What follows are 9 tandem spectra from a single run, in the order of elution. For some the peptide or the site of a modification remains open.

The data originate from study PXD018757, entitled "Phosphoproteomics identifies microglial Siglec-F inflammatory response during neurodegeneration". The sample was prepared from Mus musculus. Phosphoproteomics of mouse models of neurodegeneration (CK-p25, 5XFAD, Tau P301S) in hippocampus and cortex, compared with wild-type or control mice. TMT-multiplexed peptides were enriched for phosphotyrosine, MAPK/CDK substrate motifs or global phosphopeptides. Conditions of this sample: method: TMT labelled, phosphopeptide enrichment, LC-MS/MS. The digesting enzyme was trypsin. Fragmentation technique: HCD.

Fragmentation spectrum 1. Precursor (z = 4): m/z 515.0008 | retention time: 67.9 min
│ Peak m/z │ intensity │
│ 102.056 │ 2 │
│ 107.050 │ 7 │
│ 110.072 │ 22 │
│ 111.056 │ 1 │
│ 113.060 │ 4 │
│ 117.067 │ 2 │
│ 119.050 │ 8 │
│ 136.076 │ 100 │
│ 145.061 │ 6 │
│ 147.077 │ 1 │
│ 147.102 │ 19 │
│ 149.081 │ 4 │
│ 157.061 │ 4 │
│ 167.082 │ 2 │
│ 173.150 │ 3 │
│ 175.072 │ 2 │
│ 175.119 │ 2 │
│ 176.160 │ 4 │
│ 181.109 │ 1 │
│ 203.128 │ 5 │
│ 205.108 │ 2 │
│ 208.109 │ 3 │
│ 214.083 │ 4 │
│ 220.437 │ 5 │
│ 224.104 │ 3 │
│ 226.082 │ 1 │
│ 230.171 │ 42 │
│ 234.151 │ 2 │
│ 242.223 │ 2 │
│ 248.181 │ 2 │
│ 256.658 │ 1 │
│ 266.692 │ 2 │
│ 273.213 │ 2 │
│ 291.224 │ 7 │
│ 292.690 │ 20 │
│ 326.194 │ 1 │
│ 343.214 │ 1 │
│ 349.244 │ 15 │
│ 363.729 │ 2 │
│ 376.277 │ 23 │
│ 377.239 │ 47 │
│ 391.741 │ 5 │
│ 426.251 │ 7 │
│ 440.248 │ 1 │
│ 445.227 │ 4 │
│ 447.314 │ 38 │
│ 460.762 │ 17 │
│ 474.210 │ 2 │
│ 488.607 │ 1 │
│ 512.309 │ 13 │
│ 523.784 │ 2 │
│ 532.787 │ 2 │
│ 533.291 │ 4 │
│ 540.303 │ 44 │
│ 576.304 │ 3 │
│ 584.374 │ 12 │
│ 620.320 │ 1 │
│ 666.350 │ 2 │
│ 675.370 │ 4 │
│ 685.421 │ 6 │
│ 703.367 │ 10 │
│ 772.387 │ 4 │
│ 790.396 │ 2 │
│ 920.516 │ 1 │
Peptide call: (+229.16)-FYYSSGSSS(+79.97)PTHAK(+229.16)
Certainty: 90%
Share of listed intensity explained: 75%
Bond coverage: 9 of 13
From protein: Claudin-11 (Cldn11, Q60771)
Position in protein: 190-203
Observed mass: 2055.974 Da
Order taken from the database: S5-S9
Peak assignments:
- 110.072: imm. H
- 117.067: int SG-CO
- 136.076: imm. Y
- 145.061: int SG
- 147.077: int SS-CO
- 157.061: int SS-H2O
- 175.072: int SS
- 230.171: intact tag
- 292.690: y(3)^2
- 343.214: y(4)^2
- 349.244: a(1)
- 376.277: y(1)
- 377.239: b(1)
- 391.741: y(5)^2
- 426.251: y(6)-H3PO4^2
- 447.314: y(2)
- 512.309: a(2)
- 540.303: b(2)
- 584.374: y(3)
- 675.370: a(3)
- 685.421: y(4)
- 703.367: b(3)
- 772.387: b(4)-H2O
- 790.396: b(4)

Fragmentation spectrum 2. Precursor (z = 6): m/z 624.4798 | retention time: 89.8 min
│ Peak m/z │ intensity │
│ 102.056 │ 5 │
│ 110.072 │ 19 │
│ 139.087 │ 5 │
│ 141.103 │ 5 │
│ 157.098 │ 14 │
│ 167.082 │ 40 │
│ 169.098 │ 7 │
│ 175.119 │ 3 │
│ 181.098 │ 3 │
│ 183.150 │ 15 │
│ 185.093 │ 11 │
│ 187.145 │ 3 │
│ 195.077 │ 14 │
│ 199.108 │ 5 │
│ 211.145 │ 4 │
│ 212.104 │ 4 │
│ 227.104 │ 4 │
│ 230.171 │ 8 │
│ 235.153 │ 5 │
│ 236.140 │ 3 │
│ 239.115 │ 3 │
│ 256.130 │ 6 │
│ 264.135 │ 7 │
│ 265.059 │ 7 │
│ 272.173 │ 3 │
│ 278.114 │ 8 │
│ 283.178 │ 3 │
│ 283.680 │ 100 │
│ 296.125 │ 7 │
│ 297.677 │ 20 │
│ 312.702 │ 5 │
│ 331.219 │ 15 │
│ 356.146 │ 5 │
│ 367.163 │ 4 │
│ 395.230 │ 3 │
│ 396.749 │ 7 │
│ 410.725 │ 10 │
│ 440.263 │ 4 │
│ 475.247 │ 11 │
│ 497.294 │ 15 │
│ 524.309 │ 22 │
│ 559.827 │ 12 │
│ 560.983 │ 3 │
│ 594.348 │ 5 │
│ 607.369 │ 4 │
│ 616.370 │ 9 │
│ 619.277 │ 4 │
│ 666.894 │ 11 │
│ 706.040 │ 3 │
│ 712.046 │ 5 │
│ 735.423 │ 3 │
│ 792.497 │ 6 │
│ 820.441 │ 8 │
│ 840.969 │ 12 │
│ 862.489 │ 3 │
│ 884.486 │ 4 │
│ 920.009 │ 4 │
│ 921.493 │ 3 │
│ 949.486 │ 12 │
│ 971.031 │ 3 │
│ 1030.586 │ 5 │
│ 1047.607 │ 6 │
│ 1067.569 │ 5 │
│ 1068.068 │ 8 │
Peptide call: (+229.16)-TPS(+79.97)PPEEPSPLPS(+79.97)PTASPNHTLAPASPAPVRPR
Certainty: 45%
Other candidates: (+229.16)-TPS(+79.97)PPEEPS(+79.97)PLPSPTASPNHTLAPASPAPVRPR, 40%; (+229.16)-TPS(+79.97)PPEEPSPLPSPT(+79.97)ASPNHTLAPASPAPVRPR, 10%
Same sequence; the site is what is uncertain.
Observed mass: 3740.835 Da
Peak assignments, taking the likeliest candidate:
- 102.056: imm. E
- 110.072: imm. H
- 175.119: y(1)
- 230.171: intact tag
- 256.130: int ASP
- 272.173: y(2)
- 312.702: y(5)^2
- 331.219: b(1)
- 356.146: int PEE
- 395.230: int PSPL
- 396.749: y(7)^2
- 440.263: y(8)^2
- 497.294: b(3)-H3PO4
- 524.309: y(10)^2
- 559.827: y(11)^2
- 560.983: y(16)^3
- 594.348: b(4)-H3PO4
- 607.369: y(5)-NH3
- 616.370: y(12)^2
- 666.894: y(13)^2
- 735.423: y(14)^2
- 820.441: b(6)-H3PO4
- 840.969: y(16)^2
- 862.489: y(8)-NH3
- 884.486: y(17)^2
- 920.009: y(18)^2
- 949.486: b(7)-H3PO4
- 1030.586: y(10)-NH3
- 1047.607: y(10)

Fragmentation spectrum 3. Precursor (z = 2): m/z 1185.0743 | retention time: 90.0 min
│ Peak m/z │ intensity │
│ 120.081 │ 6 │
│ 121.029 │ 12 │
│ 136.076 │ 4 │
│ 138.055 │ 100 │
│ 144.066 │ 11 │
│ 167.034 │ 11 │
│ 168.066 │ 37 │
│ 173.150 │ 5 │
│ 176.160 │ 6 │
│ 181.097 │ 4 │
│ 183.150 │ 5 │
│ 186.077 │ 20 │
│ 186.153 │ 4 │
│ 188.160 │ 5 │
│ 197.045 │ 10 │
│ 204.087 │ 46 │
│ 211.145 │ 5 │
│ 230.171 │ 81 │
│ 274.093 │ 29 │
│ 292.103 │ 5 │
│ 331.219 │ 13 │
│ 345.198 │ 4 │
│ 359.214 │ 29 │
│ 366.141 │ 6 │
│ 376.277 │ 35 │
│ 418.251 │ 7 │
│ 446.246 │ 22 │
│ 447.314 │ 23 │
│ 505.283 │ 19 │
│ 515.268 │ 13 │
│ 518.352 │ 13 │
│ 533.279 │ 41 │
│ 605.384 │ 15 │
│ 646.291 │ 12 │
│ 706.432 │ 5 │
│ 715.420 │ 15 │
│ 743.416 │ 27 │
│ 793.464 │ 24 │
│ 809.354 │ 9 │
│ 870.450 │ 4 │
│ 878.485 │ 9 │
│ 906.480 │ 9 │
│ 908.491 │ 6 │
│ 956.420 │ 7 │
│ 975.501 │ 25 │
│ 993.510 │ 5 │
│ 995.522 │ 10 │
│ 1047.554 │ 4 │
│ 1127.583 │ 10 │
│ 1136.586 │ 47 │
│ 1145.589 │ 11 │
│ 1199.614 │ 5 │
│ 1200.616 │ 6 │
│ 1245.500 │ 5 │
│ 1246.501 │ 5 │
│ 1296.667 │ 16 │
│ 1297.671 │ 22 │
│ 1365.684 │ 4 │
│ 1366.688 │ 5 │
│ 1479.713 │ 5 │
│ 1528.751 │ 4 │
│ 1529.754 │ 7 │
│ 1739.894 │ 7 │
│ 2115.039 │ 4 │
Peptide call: (+229.16)-ESSPLYS(+79.97)PGFSDSTSAAK(+229.16)
Certainty: 99%
Share of listed intensity explained: 53%
Bond coverage: 15 of 17
From protein: Microtubule-associated protein 1B (Map1b, P14873)
Position in protein: 1787-1804
Observed mass: 2368.134 Da
Order taken from the database: P4-L5, G9-F10
Peak assignments:
- 120.081: imm. F
- 136.076: imm. Y
- 230.171: intact tag
- 331.219: a(1)
- 359.214: b(1)
- 376.277: y(1)
- 418.251: a(2)
- 446.246: b(2)
- 447.314: y(2)
- 505.283: a(3)
- 515.268: b(3)-H2O
- 518.352: y(3)
- 533.279: b(3)
- 605.384: y(4)
- 706.432: y(5)
- 715.420: a(5)
- 743.416: b(5)
- 793.464: y(6)
- 878.485: a(6)
- 906.480: b(6)
- 908.491: y(7)
- 975.501: b(7)-H3PO4
- 995.522: y(8)
- 1199.614: y(10)
- 1200.616: y(10) M+1
- 1296.667: y(11)
- 1297.671: y(11) M+1
- 1365.684: y(12)-H3PO4
- 1366.688: y(12)-H3PO4 M+1
- 1528.751: y(13)-H3PO4
- 1529.754: y(13)-H3PO4 M+1

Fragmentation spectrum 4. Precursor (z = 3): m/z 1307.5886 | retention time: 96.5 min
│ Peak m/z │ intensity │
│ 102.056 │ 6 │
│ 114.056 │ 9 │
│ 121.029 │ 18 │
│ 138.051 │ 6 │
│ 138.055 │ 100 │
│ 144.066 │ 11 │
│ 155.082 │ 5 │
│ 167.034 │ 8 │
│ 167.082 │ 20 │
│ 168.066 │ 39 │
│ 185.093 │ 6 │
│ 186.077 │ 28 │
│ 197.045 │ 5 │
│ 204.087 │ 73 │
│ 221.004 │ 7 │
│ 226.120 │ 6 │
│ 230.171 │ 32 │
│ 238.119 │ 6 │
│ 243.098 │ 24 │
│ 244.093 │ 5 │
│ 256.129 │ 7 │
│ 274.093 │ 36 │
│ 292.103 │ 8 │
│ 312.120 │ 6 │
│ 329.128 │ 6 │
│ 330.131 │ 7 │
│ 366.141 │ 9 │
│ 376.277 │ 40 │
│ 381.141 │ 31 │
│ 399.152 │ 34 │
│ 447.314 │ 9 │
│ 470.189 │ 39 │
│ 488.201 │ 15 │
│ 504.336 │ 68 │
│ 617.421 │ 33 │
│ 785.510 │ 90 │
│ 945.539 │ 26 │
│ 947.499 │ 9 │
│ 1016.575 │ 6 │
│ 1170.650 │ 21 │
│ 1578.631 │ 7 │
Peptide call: (+42.01)-AESSAATQS(+79.97)PSVSSSSSGAEPSALGGGGGS(+79.97)PGAC(+57.02)PALGAK(+229.16)
Certainty: 55%
Observed mass: 3919.744 Da
Peak assignments:
- 102.056: imm. E
- 114.056: b(1)
- 155.082: int PG
- 167.082: int PS-H2O
- 185.093: int PS
- 226.120: int PGA
- 230.171: intact tag
- 238.119: int PSA-H2O
- 243.098: b(2)
- 256.129: int PSA
- 312.120: b(3)-H2O
- 329.128: int AC(+57.02)P
- 330.131: b(3)
- 376.277: y(1)
- 399.152: b(4)-H2O
- 447.314: y(2)
- 470.189: b(5)-H2O
- 488.201: b(5)
- 504.336: y(3)
- 617.421: y(4)
- 785.510: y(6)
- 945.539: y(7)
- 1016.575: y(8)
- 1170.650: y(10)

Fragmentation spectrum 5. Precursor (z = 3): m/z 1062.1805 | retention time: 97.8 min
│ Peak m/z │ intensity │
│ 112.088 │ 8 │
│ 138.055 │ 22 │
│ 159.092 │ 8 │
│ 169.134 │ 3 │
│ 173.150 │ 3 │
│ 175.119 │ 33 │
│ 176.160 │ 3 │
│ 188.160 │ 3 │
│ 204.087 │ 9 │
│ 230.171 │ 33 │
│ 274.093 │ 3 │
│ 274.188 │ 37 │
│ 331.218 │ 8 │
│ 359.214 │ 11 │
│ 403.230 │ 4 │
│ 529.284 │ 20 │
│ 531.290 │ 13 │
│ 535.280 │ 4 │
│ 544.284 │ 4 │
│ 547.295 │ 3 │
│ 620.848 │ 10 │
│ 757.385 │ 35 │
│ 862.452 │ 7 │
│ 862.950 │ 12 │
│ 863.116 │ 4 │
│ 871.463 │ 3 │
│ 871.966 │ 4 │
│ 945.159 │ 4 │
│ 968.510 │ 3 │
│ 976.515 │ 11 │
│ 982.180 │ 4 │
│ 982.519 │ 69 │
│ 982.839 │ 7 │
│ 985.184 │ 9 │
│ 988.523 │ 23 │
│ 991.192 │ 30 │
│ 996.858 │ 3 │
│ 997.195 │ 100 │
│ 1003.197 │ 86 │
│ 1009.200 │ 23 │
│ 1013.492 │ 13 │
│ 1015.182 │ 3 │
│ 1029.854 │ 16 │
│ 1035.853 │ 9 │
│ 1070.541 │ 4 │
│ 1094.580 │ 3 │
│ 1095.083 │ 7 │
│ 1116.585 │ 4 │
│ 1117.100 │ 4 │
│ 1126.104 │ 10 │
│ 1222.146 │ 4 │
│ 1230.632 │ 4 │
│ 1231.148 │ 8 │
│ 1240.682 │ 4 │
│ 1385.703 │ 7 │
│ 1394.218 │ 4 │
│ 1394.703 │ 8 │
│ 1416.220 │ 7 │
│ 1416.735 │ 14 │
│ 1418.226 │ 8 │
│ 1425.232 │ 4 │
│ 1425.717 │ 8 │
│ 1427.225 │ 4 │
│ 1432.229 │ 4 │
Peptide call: (+229.16)-ETSPT(+79.97)RGEPVPAWEGK(+229.16)S(+79.97)PEQEVR
Certainty: 50%
Other candidates: (+229.16)-ETS(+79.97)PTRGEPVPAWEGK(+229.16)S(+79.97)PEQEVR, 30%; (+229.16)-ET(+79.97)SPTRGEPVPAWEGK(+229.16)S(+79.97)PEQEVR, 5%
Same sequence; the site is what is uncertain.
From protein: Microtubule-associated protein 1A (Map1a, Q9QYR6)
Position in protein: 1632-1654
Observed mass: 3183.520 Da
Peak assignments, taking the likeliest candidate:
- 112.088: imm. R-NH3
- 159.092: imm. W
- 175.119: y(1)
- 230.171: intact tag
- 274.188: y(2)
- 331.218: a(1)
- 359.214: b(1)
- 403.230: y(3)
- 529.284: b(3)-H2O
- 531.290: y(4)
- 535.280: b(8)-H3PO4^2
- 547.295: b(3)
- 620.848: y(9)-H3PO4^2
- 757.385: y(6)
- 862.452: y(13)-H3PO4^2
- 862.950: y(13)-H3PO4^2 M+1
- 1240.682: y(9)-H3PO4

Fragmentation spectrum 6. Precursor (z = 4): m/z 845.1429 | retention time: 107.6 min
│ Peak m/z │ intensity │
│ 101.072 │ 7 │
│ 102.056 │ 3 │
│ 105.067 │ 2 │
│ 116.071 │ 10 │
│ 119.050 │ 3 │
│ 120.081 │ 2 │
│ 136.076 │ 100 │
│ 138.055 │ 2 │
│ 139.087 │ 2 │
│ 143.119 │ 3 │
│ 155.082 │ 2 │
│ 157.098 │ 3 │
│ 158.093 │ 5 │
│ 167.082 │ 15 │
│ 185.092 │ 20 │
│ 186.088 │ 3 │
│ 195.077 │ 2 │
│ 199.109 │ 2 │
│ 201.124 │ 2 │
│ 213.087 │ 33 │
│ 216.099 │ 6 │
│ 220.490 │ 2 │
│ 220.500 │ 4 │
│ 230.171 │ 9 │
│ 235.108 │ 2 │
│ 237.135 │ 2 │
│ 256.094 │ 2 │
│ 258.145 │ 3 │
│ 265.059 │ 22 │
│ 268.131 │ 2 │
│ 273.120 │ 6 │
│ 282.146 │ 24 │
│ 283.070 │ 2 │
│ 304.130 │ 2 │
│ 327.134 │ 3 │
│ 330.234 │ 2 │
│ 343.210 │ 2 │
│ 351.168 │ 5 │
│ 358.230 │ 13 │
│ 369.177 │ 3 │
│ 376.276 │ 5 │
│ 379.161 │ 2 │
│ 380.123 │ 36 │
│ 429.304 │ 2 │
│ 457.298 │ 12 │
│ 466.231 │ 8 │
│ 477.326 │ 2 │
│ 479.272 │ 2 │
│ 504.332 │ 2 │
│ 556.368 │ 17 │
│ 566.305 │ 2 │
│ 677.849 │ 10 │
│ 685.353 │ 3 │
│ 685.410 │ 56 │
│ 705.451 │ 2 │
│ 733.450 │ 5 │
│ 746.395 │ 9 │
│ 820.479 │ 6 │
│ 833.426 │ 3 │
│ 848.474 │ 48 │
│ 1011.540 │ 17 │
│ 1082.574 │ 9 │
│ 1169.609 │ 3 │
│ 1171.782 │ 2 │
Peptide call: (+229.16)-QVVEYYASQGIS(+79.97)PGAPRPSTPAM(+15.99)TPSPS(+79.97)P
Certainty: 40%
Other candidates: (+229.16)-QVVEYYASQGISPGAPRPST(+79.97)PAM(+15.99)TPSPS(+79.97)P, 25%; (+229.16)-QVVEYYASQGISPGAPRPSTPAM(+15.99)T(+79.97)PSPS(+79.97)P, 15%; (+229.16)-QVVEYYASQGISPGAPRPS(+79.97)TPAM(+15.99)TPSPS(+79.97)P, 10%
Same sequence; the site is what is uncertain.
From protein: Copine-6 (Cpne6, Q9Z140)
Position in protein: 529-557
Observed mass: 3376.542 Da
Peak assignments, taking the likeliest candidate:
- 101.072: imm. Q
- 102.056: imm. E
- 116.071: y(1)
- 136.076: imm. Y
- 155.082: int PG
- 158.093: int QG-CO
- 185.092: y(2)-H3PO4
- 186.088: int QG
- 199.109: int TP
- 216.099: int SQ
- 230.171: intact tag
- 235.108: int YA
- 265.059: y(2)-H2O
- 273.120: int SQG
- 282.146: y(3)-H3PO4
- 283.070: y(2)
- 327.134: int YY
- 330.234: a(1)
- 358.230: b(1)
- 369.177: y(4)-H3PO4
- 380.123: y(3)
- 429.304: a(2)
- 457.298: b(2)
- 466.231: y(5)-H3PO4
- 479.272: int PGAPR
- 556.368: b(3)
- 685.410: b(4)
- 820.479: a(5)
- 848.474: b(5)
- 1011.540: b(6)
- 1082.574: b(7)
- 1169.609: b(8)

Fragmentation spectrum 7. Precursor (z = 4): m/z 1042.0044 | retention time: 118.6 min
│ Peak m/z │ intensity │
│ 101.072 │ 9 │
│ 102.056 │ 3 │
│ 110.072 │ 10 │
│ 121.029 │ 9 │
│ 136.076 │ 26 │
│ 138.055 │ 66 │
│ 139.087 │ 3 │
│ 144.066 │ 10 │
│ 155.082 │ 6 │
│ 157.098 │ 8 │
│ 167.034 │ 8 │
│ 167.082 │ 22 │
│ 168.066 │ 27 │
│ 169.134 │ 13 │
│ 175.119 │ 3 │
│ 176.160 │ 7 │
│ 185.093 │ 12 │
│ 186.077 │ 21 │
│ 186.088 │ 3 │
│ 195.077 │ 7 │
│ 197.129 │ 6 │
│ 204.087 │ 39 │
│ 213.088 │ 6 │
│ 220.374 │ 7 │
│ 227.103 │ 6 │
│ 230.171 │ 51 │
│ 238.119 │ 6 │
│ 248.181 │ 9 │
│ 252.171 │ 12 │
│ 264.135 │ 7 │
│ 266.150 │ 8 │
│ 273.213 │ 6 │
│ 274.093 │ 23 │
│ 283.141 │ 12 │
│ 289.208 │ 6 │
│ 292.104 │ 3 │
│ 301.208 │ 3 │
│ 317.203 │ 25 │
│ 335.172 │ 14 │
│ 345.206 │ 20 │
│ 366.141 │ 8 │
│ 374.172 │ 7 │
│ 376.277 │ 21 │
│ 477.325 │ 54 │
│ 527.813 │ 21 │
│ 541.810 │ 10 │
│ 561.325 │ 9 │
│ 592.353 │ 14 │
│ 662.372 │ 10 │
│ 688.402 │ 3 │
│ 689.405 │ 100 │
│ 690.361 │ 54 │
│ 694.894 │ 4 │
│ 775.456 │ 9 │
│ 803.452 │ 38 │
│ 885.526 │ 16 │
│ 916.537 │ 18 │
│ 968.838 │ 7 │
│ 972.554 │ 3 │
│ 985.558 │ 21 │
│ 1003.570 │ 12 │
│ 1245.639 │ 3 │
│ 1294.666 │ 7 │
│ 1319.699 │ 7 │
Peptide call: (+229.16)-SPFEIIS(+79.97)PPAS(+79.97)PPEM(+15.99)TGQRVPSAPGQESPVPDTK(+229.16)
Certainty: 45%
Other candidates: (+229.16)-SPFEIISPPAS(+79.97)PPEM(+15.99)TGQRVPS(+79.97)APGQESPVPDTK(+229.16), 10%; (+229.16)-SPFEIISPPAS(+79.97)PPEM(+15.99)TGQRVPSAPGQES(+79.97)PVPDTK(+229.16), 10%; (+229.16)-SPFEIIS(+79.97)PPASPPEM(+15.99)TGQRVPS(+79.97)APGQESPVPDTK(+229.16), 10%
Same sequence; the site is what is uncertain.
Observed mass: 4163.988 Da
Peak assignments, taking the likeliest candidate:
- 101.072: imm. Q
- 102.056: imm. E
- 230.171: intact tag
- 266.150: int PPA
- 283.141: int PGQ
- 289.208: a(1)
- 317.203: b(1)
- 345.206: y(4)^2
- 374.172: int PFE
- 376.277: y(1)
- 477.325: y(2)
- 561.325: b(3)
- 592.353: y(3)
- 662.372: a(4)
- 689.405: y(4)
- 690.361: b(4)
- 775.456: a(5)
- 803.452: b(5)
- 885.526: y(6)
- 916.537: b(6)
- 972.554: y(7)
- 985.558: b(7)-H3PO4

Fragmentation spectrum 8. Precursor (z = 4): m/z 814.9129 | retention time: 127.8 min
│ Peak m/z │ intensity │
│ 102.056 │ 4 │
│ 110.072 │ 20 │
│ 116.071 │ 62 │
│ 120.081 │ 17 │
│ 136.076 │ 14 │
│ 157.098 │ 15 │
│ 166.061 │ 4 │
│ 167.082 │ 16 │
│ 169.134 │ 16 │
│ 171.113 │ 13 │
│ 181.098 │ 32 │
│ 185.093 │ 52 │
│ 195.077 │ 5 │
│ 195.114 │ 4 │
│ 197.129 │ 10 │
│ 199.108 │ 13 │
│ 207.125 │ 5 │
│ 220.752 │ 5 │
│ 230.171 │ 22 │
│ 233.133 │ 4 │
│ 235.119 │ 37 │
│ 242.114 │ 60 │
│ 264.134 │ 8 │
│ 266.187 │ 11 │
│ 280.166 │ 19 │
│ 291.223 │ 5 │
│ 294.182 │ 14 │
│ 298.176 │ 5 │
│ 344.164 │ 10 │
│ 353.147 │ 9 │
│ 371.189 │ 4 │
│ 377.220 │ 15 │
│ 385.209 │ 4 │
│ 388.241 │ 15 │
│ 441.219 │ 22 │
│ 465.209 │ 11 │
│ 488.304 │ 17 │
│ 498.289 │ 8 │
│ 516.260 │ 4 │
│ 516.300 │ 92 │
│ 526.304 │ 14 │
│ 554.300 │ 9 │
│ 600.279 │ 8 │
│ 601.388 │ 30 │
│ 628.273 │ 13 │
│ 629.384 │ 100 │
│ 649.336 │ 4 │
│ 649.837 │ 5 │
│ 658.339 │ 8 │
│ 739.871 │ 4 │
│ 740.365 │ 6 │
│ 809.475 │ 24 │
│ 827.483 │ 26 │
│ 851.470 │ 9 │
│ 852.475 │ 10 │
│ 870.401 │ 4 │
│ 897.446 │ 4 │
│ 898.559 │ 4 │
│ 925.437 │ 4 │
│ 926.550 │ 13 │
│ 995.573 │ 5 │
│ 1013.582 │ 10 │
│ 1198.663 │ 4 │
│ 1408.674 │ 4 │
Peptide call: (+229.16)-GTQLPTVSPSPPVM(+15.99)IPTVPHTEYIEGS(+79.97)P
Certainty: 65%
Other candidates: (+229.16)-GTQLPTVSPS(+79.97)PPVM(+15.99)IPTVPHTEYIEGSP, 20%
Same sequence; the site is what is uncertain.
From protein: Microtubule-associated protein 6 (Map6, Q7TSJ2)
Position in protein: 879-906
Observed mass: 3255.622 Da
Peak assignments, taking the likeliest candidate:
- 102.056: imm. E
- 110.072: imm. H
- 116.071: y(1)
- 136.076: imm. Y
- 169.134: int PV-CO
- 171.113: int PT-CO
- 181.098: int PT-H2O
- 185.093: y(2)-H3PO4
- 195.114: int PP
- 197.129: int PV
- 199.108: int PT
- 207.125: int PH-CO
- 230.171: intact tag
- 235.119: int PH
- 242.114: y(3)-H3PO4
- 280.166: int PTV-H2O
- 294.182: int PPV
- 298.176: int PTV
- 344.164: int PVM(+15.99)
- 385.209: int PTVS
- 388.241: b(2)
- 441.219: int PPVM(+15.99)
- 465.209: int PHTE
- 488.304: a(3)
- 498.289: b(3)-H2O
- 516.300: b(3)
- 554.300: int PPVM(+15.99)I
- 601.388: a(4)
- 628.273: int PHTEY
- 629.384: b(4)
- 809.475: b(6)-H2O
- 827.483: b(6)
- 898.559: a(7)
- 926.550: b(7)
- 995.573: b(8)-H2O
- 1013.582: b(8)
- 1408.674: y(13)-H3PO4

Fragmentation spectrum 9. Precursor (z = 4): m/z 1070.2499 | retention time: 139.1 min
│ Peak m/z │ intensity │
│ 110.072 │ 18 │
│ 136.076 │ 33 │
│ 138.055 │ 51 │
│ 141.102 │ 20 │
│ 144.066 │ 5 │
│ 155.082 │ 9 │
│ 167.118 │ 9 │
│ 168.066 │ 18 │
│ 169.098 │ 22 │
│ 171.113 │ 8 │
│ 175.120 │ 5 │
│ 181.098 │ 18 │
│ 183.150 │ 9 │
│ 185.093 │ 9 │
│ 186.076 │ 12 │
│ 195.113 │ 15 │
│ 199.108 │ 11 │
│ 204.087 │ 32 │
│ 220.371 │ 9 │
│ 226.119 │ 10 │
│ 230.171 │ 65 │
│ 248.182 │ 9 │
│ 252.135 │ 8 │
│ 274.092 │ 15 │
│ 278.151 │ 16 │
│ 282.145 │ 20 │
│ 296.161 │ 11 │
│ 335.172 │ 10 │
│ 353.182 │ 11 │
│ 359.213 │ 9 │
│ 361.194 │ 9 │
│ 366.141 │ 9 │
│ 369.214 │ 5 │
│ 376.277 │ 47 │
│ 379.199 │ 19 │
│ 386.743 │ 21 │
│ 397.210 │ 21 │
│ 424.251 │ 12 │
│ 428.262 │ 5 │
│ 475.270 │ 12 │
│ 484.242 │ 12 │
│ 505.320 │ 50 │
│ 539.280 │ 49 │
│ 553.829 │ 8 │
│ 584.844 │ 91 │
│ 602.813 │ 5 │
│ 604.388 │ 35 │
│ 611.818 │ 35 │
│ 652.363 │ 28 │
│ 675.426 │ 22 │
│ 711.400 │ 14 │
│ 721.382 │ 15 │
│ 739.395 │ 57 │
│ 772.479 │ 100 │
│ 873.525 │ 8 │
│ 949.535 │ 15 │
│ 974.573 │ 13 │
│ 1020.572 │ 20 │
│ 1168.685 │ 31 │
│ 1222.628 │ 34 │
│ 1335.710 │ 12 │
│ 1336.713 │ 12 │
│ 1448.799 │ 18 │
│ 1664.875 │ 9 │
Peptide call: (+229.16)-GHDLSPLASDILTNTS(+79.97)GS(+79.97)M(+15.99)DEGDDYLPPTTPAVEK(+229.16)
Certainty: 20%
Other candidates: (+229.16)-GHDLSPLASDILT(+79.97)NTS(+79.97)GSM(+15.99)DEGDDYLPPTTPAVEK(+229.16), 15%; (+229.16)-GHDLSPLASDILTNT(+79.97)S(+79.97)GSM(+15.99)DEGDDYLPPTTPAVEK(+229.16), 15%; (+229.16)-GHDLSPLASDILTNT(+79.97)SGS(+79.97)M(+15.99)DEGDDYLPPTTPAVEK(+229.16), 15%
Same sequence; the site is what is uncertain.
Observed mass: 4276.970 Da
Peak assignments, taking the likeliest candidate:
- 110.072: imm. H
- 136.076: imm. Y
- 141.102: int PA-CO
- 167.118: int PP-CO
- 169.098: int PA
- 171.113: int AV
- 181.098: int PT-H2O
- 185.093: int SP
- 195.113: int PP
- 199.108: int PT
- 230.171: intact tag
- 278.151: int PPT-H2O
- 296.161: int PPT
- 361.194: b(5)-H2O^2
- 369.214: int SPLA
- 376.277: y(1)
- 386.743: y(5)^2
- 397.210: int PPTT
- 424.251: b(2)
- 428.262: y(6)-H2O^2
- 475.270: b(7)^2
- 484.242: int PLASD
- 505.320: y(2)
- 539.280: b(3)
- 584.844: y(9)^2
- 602.813: b(10)-H2O^2
- 604.388: y(3)
- 611.818: b(10)^2
- 652.363: b(4)
- 675.426: y(4)
- 711.400: a(5)
- 721.382: b(5)-H2O
- 739.395: b(5)
- 772.479: y(5)
- 873.525: y(6)
- 949.535: b(7)
- 974.573: y(7)
- 1020.572: b(8)
- 1168.685: y(9)
- 1222.628: b(10)
- 1335.710: b(11)
- 1336.713: b(11) M+1
- 1448.799: b(12)